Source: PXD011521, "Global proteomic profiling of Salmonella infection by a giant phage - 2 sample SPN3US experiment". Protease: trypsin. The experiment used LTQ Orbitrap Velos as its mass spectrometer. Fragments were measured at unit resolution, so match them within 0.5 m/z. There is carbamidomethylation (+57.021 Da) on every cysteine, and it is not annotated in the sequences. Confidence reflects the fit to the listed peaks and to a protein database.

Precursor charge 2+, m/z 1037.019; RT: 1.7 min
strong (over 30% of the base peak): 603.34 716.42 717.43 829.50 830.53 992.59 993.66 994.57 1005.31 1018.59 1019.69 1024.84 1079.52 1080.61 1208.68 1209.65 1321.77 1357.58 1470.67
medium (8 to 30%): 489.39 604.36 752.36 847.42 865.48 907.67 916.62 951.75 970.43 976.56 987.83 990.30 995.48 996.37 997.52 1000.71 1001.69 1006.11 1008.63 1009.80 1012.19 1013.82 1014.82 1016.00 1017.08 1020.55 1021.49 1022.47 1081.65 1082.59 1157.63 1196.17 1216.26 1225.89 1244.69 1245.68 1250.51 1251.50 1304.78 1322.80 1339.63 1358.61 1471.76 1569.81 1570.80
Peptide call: GIAFDTM[Oxidation]LESYILNSVAGR
Chance of being right: 60%
Other contenders: GIAYDTMLESYILNSVAGR (40%)
Fragment matches under the best match: 489.39: y5, 603.34: y6, 716.42: y7, 829.50: y8, 992.59: y9, 1079.52: y10, 1208.68: y11, 1321.77: y12, 1569.81: y14, 916.62: y16++, 1008.63: y18++, 752.36: b7, 865.48: b8, 994.57: b9, 1244.69: b11, 1357.58: b12, 1470.67: b13, 847.42: b8-H2O, 976.56: b9-H2O, 1339.63: b12-H2O, 604.36: y6 13C, 717.43: y7 13C, 830.53: y8 13C, 993.66: y9 13C, 995.48: b9 13C, 1080.61: y10 13C, 1209.65: y11 13C, 1322.80: y12 13C, 1358.61: b12 13C, 1471.76: b13 13C, 1570.80: y14 13C